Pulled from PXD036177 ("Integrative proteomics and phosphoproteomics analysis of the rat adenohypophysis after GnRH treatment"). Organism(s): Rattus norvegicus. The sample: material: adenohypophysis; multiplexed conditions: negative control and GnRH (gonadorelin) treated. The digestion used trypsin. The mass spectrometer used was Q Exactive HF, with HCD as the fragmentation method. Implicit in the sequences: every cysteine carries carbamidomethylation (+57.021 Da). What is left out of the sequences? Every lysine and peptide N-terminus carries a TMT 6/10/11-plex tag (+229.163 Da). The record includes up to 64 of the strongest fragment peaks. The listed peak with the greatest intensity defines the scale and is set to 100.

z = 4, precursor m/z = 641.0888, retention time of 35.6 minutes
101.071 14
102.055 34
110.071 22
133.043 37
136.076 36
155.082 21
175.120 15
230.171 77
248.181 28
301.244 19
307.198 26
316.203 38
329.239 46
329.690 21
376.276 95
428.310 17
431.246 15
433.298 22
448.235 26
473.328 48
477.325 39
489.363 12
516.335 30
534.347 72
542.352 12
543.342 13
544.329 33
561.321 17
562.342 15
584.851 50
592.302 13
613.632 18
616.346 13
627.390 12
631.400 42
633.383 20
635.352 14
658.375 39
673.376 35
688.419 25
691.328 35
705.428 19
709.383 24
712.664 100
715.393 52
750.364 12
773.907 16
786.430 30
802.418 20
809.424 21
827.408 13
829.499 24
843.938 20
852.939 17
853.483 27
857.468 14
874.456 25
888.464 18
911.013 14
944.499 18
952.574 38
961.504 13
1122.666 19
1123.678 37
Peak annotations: [(175.120, "y1 +R"), (448.235, "y3 +IC"), (561.321, "y4 +I"), (658.375, "y5 +P"), (329.690, "y5 2+"), (715.393, "y6 +G"), (786.430, "y7 +A"), (857.468, "y8 +A"), (944.499, "y9 +S"), (431.246, "b2 +NS"), (544.329, "b3 +I"), (673.376, "b4 +E"), (802.418, "b5 +E"), (709.383, "b8 2+ +EEK"), (773.907, "b9 2+ +E"), (809.424, "b10 2+ +A"), (852.939, "b11 2+ +S"), (888.464, "b12 2+ +A"), (843.938, "b11-H2O 2+"), (516.335, "a3"), (102.055, "imm E"), (133.043, "imm C(cam)"), (230.171, "whole tag")]
Plausible peptides:
1) NSIEEEEKEASAAGPIICR: 99%
Mods: only the fixed ones
Calculated monoisotopic mass: 2560.3209 Da
Error: +2.0 ppm
Share of listed intensity explained: 35%
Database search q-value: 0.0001
Organism: Rattus norvegicus
Stretches of unproven order: N1-S2, E6-K8, I17-C18